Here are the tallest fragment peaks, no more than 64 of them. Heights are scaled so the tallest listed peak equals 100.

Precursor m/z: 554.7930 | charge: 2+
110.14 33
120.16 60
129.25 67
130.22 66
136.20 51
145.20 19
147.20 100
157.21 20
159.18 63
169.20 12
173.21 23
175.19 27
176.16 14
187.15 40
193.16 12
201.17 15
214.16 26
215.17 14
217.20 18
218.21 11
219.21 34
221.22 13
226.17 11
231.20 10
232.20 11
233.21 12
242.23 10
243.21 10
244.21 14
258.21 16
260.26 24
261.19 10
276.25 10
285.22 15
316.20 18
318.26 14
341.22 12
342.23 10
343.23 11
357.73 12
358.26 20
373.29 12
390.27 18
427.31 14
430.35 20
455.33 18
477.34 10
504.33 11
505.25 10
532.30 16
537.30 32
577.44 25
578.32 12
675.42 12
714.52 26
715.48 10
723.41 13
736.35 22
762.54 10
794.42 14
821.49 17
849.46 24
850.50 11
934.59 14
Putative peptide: SSGYHFGLIK
Posterior probability: 0.99
Other contenders: none
Modifications: none; Calculated mass: 1107.5713 Da; Intensity explained: 47%; Protein: Voltage-dependent anion-selective channel (551325, A0A7M7TFT7); Residues the ladder does not order: none
Interpreted peaks:
y(1)	147.20
y(2)	260.26
y(3)	373.29
y(4)	430.35
y(5)	577.44
y(6)	714.52
y(8)	934.59
b(2)	175.19
b(3)	232.20
b(5)	532.30
b(7)	736.35
b(8)	849.46
y(1)-H2O	129.25
y(2)-H2O	242.23
b(2)-H2O	157.21
b(3)-H2O	214.16
a(8)	821.49
Imm-H	110.14
Imm-F	120.16
Imm-Y	136.20
y(5) isotope	578.32
y(6) isotope	715.48
b(8) isotope	850.50

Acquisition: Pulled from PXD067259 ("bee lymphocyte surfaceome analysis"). The sample material stems from Apis mellifera. Sample details: material: hemocytes; extract: cell-surface tryptic shaving peptides. Peptides were generated by digestion with trypsin. How were the spectra acquired? On Orbitrap Exploris 240, using HCD. Expect fragment mass errors of up to 0.5 m/z.